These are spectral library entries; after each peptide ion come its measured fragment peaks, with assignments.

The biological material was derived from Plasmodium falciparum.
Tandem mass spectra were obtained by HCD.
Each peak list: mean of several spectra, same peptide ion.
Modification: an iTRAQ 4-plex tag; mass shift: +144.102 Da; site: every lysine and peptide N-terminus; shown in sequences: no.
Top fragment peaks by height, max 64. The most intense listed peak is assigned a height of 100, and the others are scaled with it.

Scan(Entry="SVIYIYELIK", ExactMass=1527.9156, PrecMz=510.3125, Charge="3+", data=[(136.08, 100, "imm Y"), (145.11, 4, "tag ion"), (145.11, 2), (147.04, 1), (166.09, 2), (175.11, 1), (197.13, 2), (199.18, 5), (202.65, 1, "y2(2+)"), (215.14, 6, "internal-EL-CO"), (228.18, 1), (232.14, 5, "b1"), (243.13, 2, "internal-EL"), (246.19, 2), (249.16, 3, "internal-IY-CO"), (265.12, 9, "internal-YE-CO"), (276.09, 2), (277.16, 2, "internal-IY"), (289.21, 4), (291.22, 81, "y1"), (293.11, 17, "internal-YE"), (301.20, 2), (303.22, 4, "a2"), (313.20, 1, "b2-H2O"), (329.21, 2), (331.21, 29, "b2"), (402.30, 4), (404.30, 64, "y2"), (406.20, 3, "internal-IYE"), (414.28, 1), (416.30, 13, "a3"), (422.75, 4), (442.29, 5), (444.30, 72, "b3"), (496.29, 1), (515.38, 2), (517.38, 36, "y3"), (579.29, 1), (579.36, 17, "a4"), (605.35, 5), (607.36, 81, "b4"), (628.42, 10, "y4-H2O"), (646.43, 20, "y4"), (692.45, 3, "a5"), (718.44, 2), (720.44, 34, "b5"), (773.47, 1), (809.49, 11, "y5"), (844.50, 3), (855.51, 1, "a6"), (883.51, 6, "b6"), (991.57, 2), (1012.55, 4, "b7")])
Match confidence: 0.99

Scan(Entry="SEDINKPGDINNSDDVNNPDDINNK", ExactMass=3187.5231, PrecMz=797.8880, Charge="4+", data=[(102.06, 16, "imm E"), (110.07, 33), (129.10, 33), (136.08, 45), (145.11, 40, "tag ion"), (147.11, 13), (175.12, 17), (184.07, 26, "internal-NS-H2O"), (185.06, 12), (185.09, 13, "internal-PD-CO"), (187.11, 12), (202.08, 15, "internal-NS"), (212.07, 33), (213.09, 21, "internal-PD"), (226.08, 13), (226.12, 13), (228.14, 14, "internal-IN"), (228.18, 25), (229.09, 42, "internal-NN"), (230.08, 24), (244.09, 14), (259.15, 13), (289.16, 17), (291.22, 100, "y1"), (328.12, 48, "internal-PDD"), (361.19, 12, "b2"), (378.25, 12), (388.23, 15, "y2-NH3"), (405.26, 73, "y2"), (422.26, 14), (474.28, 20), (476.21, 69, "b3"), (480.25, 45, "y7(2+)"), (488.27, 69, "b6(2+)"), (502.28, 19, "y3-NH3"), (519.30, 79, "y3"), (520.30, 32), (589.30, 22, "b4"), (605.31, 12), (622.82, 82, "b9(2+)"), (632.39, 33, "y4"), (633.38, 16, "y4 M+1"), (679.37, 27, "b10(2+)"), (703.34, 17, "b5"), (736.39, 39, "b11(2+)"), (747.42, 41, "y5"), (793.41, 28, "b12(2+)"), (828.40, 12), (836.93, 12, "b13(2+)"), (845.42, 15, "y6-NH3"), (862.44, 27, "y6"), (894.44, 21, "b14(2+)"), (928.37, 19), (941.49, 12, "y7-H2O"), (942.47, 21, "y7-NH3"), (942.95, 13, "b15-H2O(2+)"), (943.44, 35), (951.45, 18), (951.95, 86, "b15(2+)"), (959.50, 85, "y7"), (975.54, 48, "b6"), (1058.51, 13, "b17(2+)"), (1107.53, 15), (1244.64, 15, "b9")])
Match confidence: 0.99

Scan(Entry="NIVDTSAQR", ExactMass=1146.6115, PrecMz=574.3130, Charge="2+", data=[(145.11, 18, "tag ion"), (158.09, 2, "y1-NH3"), (175.12, 3, "y1"), (214.13, 2), (231.16, 4, "a1"), (259.15, 21, "b1"), (291.21, 2), (301.70, 3), (327.93, 3), (333.94, 18), (344.24, 5, "a2"), (345.94, 4), (361.94, 30), (372.24, 14, "b2"), (374.22, 3, "y3"), (389.93, 34), (407.94, 4), (426.28, 2), (435.26, 4), (443.31, 5, "a3"), (444.27, 3), (447.95, 3), (452.78, 4), (461.25, 8, "y4"), (467.63, 3), (467.97, 3), (468.30, 29), (468.63, 15), (468.97, 33), (471.30, 13, "b3"), (485.29, 2), (491.94, 4), (494.30, 2), (499.29, 6), (508.29, 8), (517.30, 3), (518.27, 4), (538.98, 2), (544.28, 3, "y5-H2O"), (545.27, 2, "y5-NH3"), (552.30, 3), (562.29, 100, "y5"), (565.30, 8, "p-H2O(2+)"), (565.80, 7, "p-NH3(2+)"), (569.30, 2, "b4-NH3"), (586.33, 44, "b4"), (602.39, 4), (629.90, 2), (630.90, 3), (659.31, 2, "y6-H2O"), (660.29, 3, "y6-NH3"), (669.37, 4, "b5-H2O"), (677.32, 45, "y6"), (685.42, 10), (687.38, 2, "b5"), (738.39, 2), (756.40, 3, "b6-H2O"), (776.39, 41, "y7"), (827.44, 4, "b7-H2O"), (889.47, 29, "y8"), (986.49, 6), (1003.52, 47), (1014.48, 3), (1015.48, 4)])
Match confidence: 0.99